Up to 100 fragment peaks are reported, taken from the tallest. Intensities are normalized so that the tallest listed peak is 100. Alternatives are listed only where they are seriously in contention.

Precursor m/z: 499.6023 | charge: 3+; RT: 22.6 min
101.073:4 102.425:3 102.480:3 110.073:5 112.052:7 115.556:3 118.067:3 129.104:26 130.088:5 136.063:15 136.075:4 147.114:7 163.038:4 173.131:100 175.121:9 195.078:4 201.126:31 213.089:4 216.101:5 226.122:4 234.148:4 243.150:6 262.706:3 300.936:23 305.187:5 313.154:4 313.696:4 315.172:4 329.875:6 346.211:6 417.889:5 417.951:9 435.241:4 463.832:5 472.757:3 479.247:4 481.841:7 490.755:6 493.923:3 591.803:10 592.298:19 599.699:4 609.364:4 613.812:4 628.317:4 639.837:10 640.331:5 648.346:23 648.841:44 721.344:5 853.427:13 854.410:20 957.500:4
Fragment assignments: 147.114 y1 +K, 234.148 y2 +S, 305.187 y3 +A, 628.317 y6 +Q[Deamidated]GH, 854.410 y8 +PE, 592.298 y11^2 +SNK, 648.841 y12^2 +L, 201.126 b2 +TV, 435.241 b8^2, 129.104 y1-H2O, 130.088 y1-NH3, 639.837 y12-H2O^2, 640.331 y12-NH3^2, 490.755 b9-H2O^2, 173.131 a2, 493.923 prec-NH3^3, 243.150 int NK, 315.172 int LSN, 110.073 imm. H
Candidate: TVLSNKPEQ[Deamidated]GHASK, leaning / TVLSN[Deamidated]KPEQGHASK, doubtful
Localization is not certain.
Neutral mass: 1495.785 Da

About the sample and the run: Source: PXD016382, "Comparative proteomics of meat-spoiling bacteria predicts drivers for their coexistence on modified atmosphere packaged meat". Conditions of this sample: material: bacterial cells; medium: meat simulation medium; time: exponential growth phase. The proteins were cleaved with trypsin. Instrument used: Q Exactive HF-X. Fragmentation used: HCD.